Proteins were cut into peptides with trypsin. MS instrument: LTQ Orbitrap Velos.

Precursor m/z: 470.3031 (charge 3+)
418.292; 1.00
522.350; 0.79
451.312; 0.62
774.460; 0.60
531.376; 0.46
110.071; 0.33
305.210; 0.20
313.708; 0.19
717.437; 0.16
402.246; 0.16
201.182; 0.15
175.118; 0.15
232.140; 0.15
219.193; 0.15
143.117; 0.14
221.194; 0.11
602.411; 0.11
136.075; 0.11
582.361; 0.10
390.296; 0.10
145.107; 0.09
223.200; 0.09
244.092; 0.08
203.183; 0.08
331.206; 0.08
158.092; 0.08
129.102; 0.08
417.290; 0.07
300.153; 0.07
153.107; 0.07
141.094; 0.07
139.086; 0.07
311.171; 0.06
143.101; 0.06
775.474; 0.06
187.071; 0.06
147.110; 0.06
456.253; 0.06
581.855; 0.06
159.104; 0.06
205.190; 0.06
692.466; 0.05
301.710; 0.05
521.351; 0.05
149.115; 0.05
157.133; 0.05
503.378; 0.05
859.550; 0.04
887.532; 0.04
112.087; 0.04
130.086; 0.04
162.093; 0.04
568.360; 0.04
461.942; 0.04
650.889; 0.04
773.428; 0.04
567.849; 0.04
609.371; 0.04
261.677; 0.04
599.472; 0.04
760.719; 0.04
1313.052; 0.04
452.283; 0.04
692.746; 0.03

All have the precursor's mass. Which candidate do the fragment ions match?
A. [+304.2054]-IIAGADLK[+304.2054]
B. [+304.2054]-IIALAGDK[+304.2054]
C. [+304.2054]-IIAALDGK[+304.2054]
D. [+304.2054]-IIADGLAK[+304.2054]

Choose D, [+304.2054]-IIADGLAK[+304.2054]. How many b and y ions does each candidate match? 4 for A, 4 for B, 4 for C and 8 for D.

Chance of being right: 99%
Ions assigned: y1 (451.312); y2 (522.350); y2++ (261.677); y7+++ (331.206); b1 (418.292); b2 (531.376); b3 (602.411); b4 (717.437); b5 (774.460); b6 (887.532); a1 (390.296); a2 (503.378); a6 (859.550); int(AD) (187.071); int(ADG) (244.092); int(IAD) (300.153); intact tag (305.210)